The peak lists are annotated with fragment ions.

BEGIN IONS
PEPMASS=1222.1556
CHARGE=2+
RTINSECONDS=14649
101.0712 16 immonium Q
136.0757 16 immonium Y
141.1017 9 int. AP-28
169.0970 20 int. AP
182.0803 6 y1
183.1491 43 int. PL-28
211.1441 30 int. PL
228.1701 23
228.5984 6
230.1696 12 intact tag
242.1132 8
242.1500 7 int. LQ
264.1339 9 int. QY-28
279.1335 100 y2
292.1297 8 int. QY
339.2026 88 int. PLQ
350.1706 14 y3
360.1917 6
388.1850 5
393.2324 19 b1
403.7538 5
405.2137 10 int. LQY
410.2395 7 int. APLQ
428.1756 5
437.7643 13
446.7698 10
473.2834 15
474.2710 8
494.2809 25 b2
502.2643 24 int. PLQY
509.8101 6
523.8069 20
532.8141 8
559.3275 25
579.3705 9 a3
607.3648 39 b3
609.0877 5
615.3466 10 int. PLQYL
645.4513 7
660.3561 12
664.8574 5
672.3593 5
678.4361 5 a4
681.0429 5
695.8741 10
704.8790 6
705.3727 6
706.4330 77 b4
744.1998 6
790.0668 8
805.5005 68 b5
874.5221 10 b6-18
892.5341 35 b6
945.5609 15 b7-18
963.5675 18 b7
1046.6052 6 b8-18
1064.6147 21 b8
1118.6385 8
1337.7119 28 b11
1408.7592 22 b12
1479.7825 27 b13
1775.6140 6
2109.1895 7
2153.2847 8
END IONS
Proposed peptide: [TMT6plex]-YTIVVSATASDAAPLQYLAPY
Confidence in the match: 99%
Modifications: a TMT 6/10/11-plex tag on the N-terminus
Formula: C111[13C]4H176N23[15N]O34
Calculated mass: 2442.2885 Da
Error: +3.3 ppm
Share of listed intensity explained: 76%
Backbone bonds with an ion: 14 of 20
Protein: ATP synthase subunit alpha (ATP5F1A, G1SKT4)
Residues: 271-291
Neutral mass: 2442.297 Da
Peptide ends: one end was not made by the enzyme
Residues the ladder does not order: A9-D11, P14-L18

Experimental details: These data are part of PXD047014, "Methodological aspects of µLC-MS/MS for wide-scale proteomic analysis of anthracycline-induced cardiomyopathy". The origin of the sample is Oryctolagus cuniculus. Sample conditions: strain: New Zealand White; material: left ventricular myocardium; tmt channels: daunorubicin-treated and saline control, 3 animals each. The digesting enzyme was trypsin. The instrument in this experiment was Q Exactive; ions were fragmented by HCD.